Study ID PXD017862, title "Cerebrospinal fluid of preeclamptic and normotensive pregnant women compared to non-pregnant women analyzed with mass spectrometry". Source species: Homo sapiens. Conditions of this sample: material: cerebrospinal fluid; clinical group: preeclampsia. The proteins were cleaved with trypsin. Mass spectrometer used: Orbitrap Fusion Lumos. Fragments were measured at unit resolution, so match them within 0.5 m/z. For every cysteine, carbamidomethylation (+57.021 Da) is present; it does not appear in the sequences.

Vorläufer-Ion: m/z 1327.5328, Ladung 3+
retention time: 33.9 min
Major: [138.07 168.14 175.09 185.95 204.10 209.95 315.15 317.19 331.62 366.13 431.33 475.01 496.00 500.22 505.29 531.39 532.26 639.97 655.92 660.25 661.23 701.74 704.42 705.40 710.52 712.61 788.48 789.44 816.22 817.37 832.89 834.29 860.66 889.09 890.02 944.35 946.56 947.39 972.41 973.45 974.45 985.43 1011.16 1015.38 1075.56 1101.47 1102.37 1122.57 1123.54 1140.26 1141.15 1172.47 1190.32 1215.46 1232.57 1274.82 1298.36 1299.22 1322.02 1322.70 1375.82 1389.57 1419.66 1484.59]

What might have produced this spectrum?
CPGCGQGVQAGCPGGCVEEEDGGSPAEGCAEAEGCLRR (prob. 0.99)

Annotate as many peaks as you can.
175.09 (y1+); 315.15 (b3+); 431.33 (y7++); 475.01 (b4+); 496.00 (y8++); 531.39 (y9++); 639.97 (y11++); 660.25 (b6+); 704.42 (y12++); 788.48 (y14++); 816.22 (b8+); 860.66 (y16++); 889.09 (y17++); 944.35 (b9+); 946.56 (y18++); 973.45 (y8-NH3+); 974.45 (y8-NH3+ M+1); 1011.16 (y19++); 1015.38 (b10+); 1075.56 (y20++); 1122.57 (b22-H2O++); 1140.26 (y21++); 1215.46 (b12-NH3+); 1232.57 (b12+); 1298.36 (y24++); 1389.57 (y12-H2O+)

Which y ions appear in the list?
y1, y7, y8, y9, y11, y12, y14, y16, y17, y18, y19, y20, y21 and y24.